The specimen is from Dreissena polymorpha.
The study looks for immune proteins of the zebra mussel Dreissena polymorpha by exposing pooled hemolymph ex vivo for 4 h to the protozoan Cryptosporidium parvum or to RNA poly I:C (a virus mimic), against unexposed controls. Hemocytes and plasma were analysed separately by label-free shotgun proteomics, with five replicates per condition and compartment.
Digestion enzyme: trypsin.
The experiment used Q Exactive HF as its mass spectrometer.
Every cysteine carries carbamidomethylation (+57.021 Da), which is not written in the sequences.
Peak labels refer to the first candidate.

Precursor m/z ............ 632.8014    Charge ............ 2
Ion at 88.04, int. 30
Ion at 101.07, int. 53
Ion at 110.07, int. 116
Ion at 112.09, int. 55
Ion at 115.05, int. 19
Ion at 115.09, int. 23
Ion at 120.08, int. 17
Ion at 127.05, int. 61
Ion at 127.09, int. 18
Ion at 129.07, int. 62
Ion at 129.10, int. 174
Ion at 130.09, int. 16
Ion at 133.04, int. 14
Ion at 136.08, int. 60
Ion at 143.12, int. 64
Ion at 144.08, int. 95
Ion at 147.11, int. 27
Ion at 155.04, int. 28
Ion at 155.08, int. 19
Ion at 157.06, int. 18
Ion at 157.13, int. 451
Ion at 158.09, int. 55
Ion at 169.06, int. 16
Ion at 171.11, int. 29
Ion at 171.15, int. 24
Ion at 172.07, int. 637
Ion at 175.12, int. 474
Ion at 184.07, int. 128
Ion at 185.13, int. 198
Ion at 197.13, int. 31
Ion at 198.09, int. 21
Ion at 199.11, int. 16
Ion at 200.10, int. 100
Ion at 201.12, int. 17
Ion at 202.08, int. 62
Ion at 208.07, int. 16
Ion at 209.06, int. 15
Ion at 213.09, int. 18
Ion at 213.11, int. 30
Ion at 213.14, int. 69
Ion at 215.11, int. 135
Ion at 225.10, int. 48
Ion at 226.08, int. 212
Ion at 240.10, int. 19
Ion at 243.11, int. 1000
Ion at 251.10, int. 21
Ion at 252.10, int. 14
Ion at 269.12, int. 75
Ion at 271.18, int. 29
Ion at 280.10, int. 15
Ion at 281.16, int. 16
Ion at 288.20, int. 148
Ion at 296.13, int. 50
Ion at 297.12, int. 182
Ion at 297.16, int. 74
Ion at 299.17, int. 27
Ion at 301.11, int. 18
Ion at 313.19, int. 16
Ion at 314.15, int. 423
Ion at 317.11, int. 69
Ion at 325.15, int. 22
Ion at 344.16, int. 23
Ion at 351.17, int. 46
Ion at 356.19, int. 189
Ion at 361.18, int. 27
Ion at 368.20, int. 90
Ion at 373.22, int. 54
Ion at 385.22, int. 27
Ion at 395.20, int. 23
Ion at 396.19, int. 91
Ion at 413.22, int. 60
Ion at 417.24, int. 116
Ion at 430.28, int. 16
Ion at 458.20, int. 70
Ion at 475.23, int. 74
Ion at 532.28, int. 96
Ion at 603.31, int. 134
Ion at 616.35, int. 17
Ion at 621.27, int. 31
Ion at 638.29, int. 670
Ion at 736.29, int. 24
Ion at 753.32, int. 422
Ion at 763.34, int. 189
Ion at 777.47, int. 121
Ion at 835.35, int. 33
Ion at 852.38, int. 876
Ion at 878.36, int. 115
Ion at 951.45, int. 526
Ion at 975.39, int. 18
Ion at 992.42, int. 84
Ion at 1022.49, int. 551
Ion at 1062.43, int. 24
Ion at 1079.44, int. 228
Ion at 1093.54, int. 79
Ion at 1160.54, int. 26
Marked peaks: 175.12 (y1 +R), 361.18 (y3 +GE), 475.23 (y4 +N), 638.29 (y5 +Y), 753.32 (y6 +D), 852.38 (y7 +V), 951.45 (y8 +V), 1022.49 (y9 +A), 1093.54 (y10 +A), 172.07 (b2 +NG), 243.11 (b3 +A), 314.15 (b4 +A), 413.22 (b5 +V), 158.09 (y1-NH3), 344.16 (y3-NH3), 458.20 (y4-NH3), 621.27 (y5-NH3), 736.29 (y6-NH3), 835.35 (y7-NH3), 155.04 (b2-NH3), 225.10 (b3-H2O), 226.08 (b3-NH3), 296.13 (b4-H2O), 297.12 (b4-NH3), 395.20 (b5-H2O), 396.19 (b5-NH3), 144.08 (a2), 215.11 (a3), 101.07 (internal GA-CO), 129.07 (internal GA), 143.12 (internal AV-CO), 171.11 (internal AV), 200.10 (internal GAA), 299.17 (internal GAAV), 301.11 (internal NGE), 88.04 (imm(D)), 112.09 (imm(R-NH3)), 136.08 (imm(Y))
Sequences that fit: {"NGAAVVDYNGER": "99%"}
Chemical formula: C52H81N17O20 | Calculated mass: 1263.5844 Da | Error: +3.1 ppm | Matched intensity: 66% | Bond coverage: 9 of 11 | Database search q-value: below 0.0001 | Protein's organism: Dreissena polymorpha | Measured neutral mass: 1263.588 Da | Residues whose order the peaks leave open: N1-G2, G10-E11